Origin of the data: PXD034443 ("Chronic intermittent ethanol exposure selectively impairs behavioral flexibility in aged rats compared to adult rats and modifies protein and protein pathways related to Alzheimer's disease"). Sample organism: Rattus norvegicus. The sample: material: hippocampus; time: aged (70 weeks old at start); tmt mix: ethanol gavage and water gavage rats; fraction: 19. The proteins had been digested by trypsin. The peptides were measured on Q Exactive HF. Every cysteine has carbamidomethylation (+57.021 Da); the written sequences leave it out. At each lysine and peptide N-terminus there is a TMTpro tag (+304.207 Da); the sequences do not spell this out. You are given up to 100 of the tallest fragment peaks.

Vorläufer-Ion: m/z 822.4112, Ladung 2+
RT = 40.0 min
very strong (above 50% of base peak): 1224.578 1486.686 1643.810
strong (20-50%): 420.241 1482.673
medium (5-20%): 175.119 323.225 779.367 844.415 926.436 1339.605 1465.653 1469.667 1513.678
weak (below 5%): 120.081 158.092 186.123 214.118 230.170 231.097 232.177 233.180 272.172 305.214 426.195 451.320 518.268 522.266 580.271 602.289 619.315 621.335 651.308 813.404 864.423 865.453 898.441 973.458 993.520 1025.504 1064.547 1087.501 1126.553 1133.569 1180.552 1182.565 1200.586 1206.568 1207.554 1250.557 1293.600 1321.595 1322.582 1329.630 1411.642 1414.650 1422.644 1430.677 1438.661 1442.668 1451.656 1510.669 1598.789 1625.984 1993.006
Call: N(+0.98)CAQFVTGSQAR (confidence 0.99)
Error: +1.2 ppm
Explained intensity: 53%
From protein: ATP synthase peripheral stalk subunit d, mitochondrial (Atp5pd, P31399)
Position in protein: 100-111
Precursor neutral mass: 1642.808 Da
What each peak is: Imm-F = 120.081, y1-17 = 158.092, y1 = 175.119, whole tag = 305.214, b1 = 420.241, y5 = 518.268, b2 = 580.271, y6-17 = 602.289, y6 = 619.315, b3 = 651.308, b4 = 779.367, prec-18^2 = 813.404, y8 = 865.453, a5 = 898.441, b5 = 926.436, y9 = 993.520, b6 = 1025.504, y10 = 1064.547, b7 = 1126.553, y11-18 = 1206.568, y11-17 = 1207.554, y11 = 1224.578, prec = 1643.810